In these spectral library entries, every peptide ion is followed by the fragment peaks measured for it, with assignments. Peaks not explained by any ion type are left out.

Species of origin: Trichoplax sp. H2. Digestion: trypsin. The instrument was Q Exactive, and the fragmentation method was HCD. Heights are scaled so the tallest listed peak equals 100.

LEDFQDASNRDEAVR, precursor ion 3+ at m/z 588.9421
- 158.0916	5 (y1-NH3)
- 159.0762	5 (internal AS)
- 175.1186	51 (y1)
- 187.0715	6 (internal DA)
- 215.1387	84 (a2)
- 243.1330	32 (b2)
- 345.2248	9 (y3)
- 358.1604	9 (b3)
- 474.2645	22 (y4)
- 509.2583	58 (y9²⁺)
- 566.7725	22 (y10²⁺)
- 630.7986	22 (y11²⁺)
- 704.3319	52 (y12²⁺)
- 752.8353	7 (y13-H2O²⁺)
- 761.8438	100 (y13²⁺)
- 826.3701	33 (y14²⁺)
Assignment confidence: near certain, 99%

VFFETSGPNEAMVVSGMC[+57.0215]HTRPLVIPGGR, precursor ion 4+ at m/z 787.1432
- 219.1481	93 (a2)
- 247.1427	65 (b2)
- 249.1220	25 (internal FE-CO)
- 267.1475	20 (internal FF-CO)
- 277.1169	39 (internal FE)
- 295.1430	8 (internal FF)
- 341.1437	17 (internal PNE)
- 360.1528	10 (internal FET-H2O)
- 378.1634	11 (internal FET)
- 386.2130	16 (y4)
- 394.2094	14 (b3)
- 412.1788	10 (internal PNEA)
- 424.1831	13 (internal FFE)
- 499.2944	5 (y5)
- 546.6131	4 (y15³⁺)
- 546.9485	5 (y15³⁺ iso1)
- 601.8572	8 (y11²⁺)
- 606.2875	10 (b5-H2O)
- 681.8680	9 (y12²⁺)
- 682.3731	9 (y12²⁺ iso1)
- 747.3890	12 (y13²⁺)
- 775.8990	43 (y14²⁺)
- 793.4037	5 (y22³⁺)
- 808.5001	14 (y8)
- 812.4011	14 (y23³⁺)
- 819.4172	100 (y15²⁺)
- 868.9503	95 (y16²⁺)
- 875.0903	9 (y25³⁺)
- 918.4830	56 (y17²⁺)
- 984.0017	53 (y18²⁺)
- 1019.5280	46 (y19²⁺)
- 1084.0470	14 (y20²⁺)
- 1141.0657	10 (y21²⁺)
- 1189.5836	12 (y22²⁺)
- 1218.1072	12 (y23²⁺)
- 1261.6152	4 (y24²⁺)
Assignment confidence: near certain, 99%

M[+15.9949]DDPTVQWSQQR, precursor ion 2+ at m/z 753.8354
- 175.1184	42 (y1)
- 181.0960	8 (internal PT-H2O)
- 199.0709	13 (b2-CH4SO)
- 199.1069	11 (internal PT)
- 228.1351	8 (internal VQ)
- 245.0580	9 (b2-H2O)
- 263.0693	87 (b2)
- 303.1767	27 (y2)
- 314.0966	14 (b3-CH4SO)
- 360.0850	9 (b3-H2O)
- 378.0963	75 (b3)
- 431.2331	14 (y3)
- 518.2651	64 (y4)
- 565.2925	14 (y9²⁺)
- 657.2479	12 (b6-H2O)
- 704.3492	66 (y5)
- 832.4064	100 (y6)
- 931.4661	15 (y7)
- 1129.5796	72 (y9)
Assignment confidence: near certain, 99%

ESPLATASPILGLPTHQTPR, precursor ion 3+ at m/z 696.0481
- 157.0963	6 (internal SP-CO)
- 171.1129	6 (internal LG)
- 175.1188	26 (y1)
- 183.1494	93 (internal PL-CO)
- 185.0911	5 (internal SP)
- 189.0864	10 (a2)
- 199.0709	10 (b2-H2O)
- 199.1802	51 (internal IL-CO)
- 211.1443	57 (internal PL)
- 217.0826	9 (b2)
- 227.1757	19 (internal IL)
- 272.1725	6 (y2)
- 282.1811	25 (internal PLA)
- 296.1237	46 (b3-H2O)
- 298.1758	6 (internal SPL)
- 324.2261	6 (internal PIL)
- 331.1593	7 (internal ATAS)
- 369.2136	8 (internal SPLA)
- 409.2080	23 (b4-H2O)
- 418.7236	23 (y7²⁺)
- 560.3215	8 (y10²⁺)
- 624.0236	32 (y18³⁺)
- 665.3843	30 (y12²⁺)
- 708.9002	28 (y13²⁺)
- 739.3727	8 (y6)
- 744.4185	6 (y14²⁺)
- 794.9487	9 (y15²⁺)
- 821.9542	5 (y16-NH3²⁺)
- 830.4656	22 (y16²⁺)
- 836.4373	100 (y7)
- 949.5251	7 (y8)
- 1006.5368	46 (y9)
- 1119.6259	20 (y10)
- 1329.7583	11 (y12)
Assignment confidence: near certain, 99%

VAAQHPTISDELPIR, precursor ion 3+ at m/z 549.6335
- 143.1177	72 (a2)
- 171.1124	52 (b2)
- 173.1280	9 (internal IS-CO)
- 175.1191	32 (y1)
- 187.1439	38 (internal TI-CO)
- 193.1307	11 (y3²⁺)
- 197.1279	13 (internal TI-H2O)
- 199.1073	8 (internal PT)
- 201.1229	13 (internal IS)
- 215.1388	34 (internal TI)
- 235.1186	22 (internal HP)
- 337.1613	39 (internal AQH)
- 368.2283	15 (y3-NH3)
- 385.2552	70 (y3)
- 408.1987	25 (internal AAQH)
- 498.3382	34 (y4)
- 507.2674	12 (b5)
- 570.8203	10 (y10²⁺)
- 627.3818	33 (y5)
- 630.3391	17 (y11-H2O²⁺)
- 639.3467	20 (y11²⁺)
- 738.8883	23 (y13²⁺)
- 742.4090	12 (y6)
- 774.4121	44 (y14²⁺)
- 829.4417	34 (y7)
- 942.5247	11 (y8)
- 1043.5709	5 (y9)
- 1122.6123	9 (y10-H2O)
- 1140.6256	100 (y10)
- 1149.5428	11 (b11)
Assignment confidence: near certain, 99%